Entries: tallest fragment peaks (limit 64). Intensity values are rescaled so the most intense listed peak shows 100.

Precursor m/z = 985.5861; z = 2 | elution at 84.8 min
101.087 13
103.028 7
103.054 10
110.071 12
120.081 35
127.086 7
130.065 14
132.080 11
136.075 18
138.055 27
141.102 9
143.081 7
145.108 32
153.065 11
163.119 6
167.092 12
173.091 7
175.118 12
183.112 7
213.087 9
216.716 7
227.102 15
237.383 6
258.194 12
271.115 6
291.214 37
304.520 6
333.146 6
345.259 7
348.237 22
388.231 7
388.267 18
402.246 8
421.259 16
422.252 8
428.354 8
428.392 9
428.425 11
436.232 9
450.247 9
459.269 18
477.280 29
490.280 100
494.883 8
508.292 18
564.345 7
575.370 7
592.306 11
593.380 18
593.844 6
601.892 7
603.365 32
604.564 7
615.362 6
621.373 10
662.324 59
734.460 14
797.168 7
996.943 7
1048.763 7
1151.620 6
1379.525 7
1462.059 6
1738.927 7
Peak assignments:
mz,ion
291.214,y1 +K(itraq4)
348.237,y2 +G
477.280,y3 +E
592.306,y4 +D
258.194,b1 +(itraq4)-L
421.259,b2 +Y
508.292,b3 +S
621.373,b4 +I
734.460,b5 +L
459.269,y3-18
490.280,b3-18
603.365,b4-18
593.380,a4
136.075,Imm-Y
Peptide call: (itraq4)-LYSILGTTLK(itraq4)DEGK(itraq4)
How sure: confident
Modified residues: an iTRAQ 4-plex tag on the N-terminus, an iTRAQ 4-plex tag on K10 and an iTRAQ 4-plex tag on K14
Calculated monoisotopic mass: 1969.1461 Da
Bonds covered: 9 of 13
Protein match: WD repeat-containing protein 1 (WDR1, O75083)
Position in protein: 471-484
Order taken from the database: G6-K10

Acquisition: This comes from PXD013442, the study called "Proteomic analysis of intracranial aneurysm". The sample analysed here came from Homo sapiens. Experimental condition: material: brain vessel tissue; groups in itraq mix: control and three intracranial aneurysm subgroups (pooled). Proteins were subjected to digestion with trypsin. These are HCD spectra acquired on LTQ Orbitrap.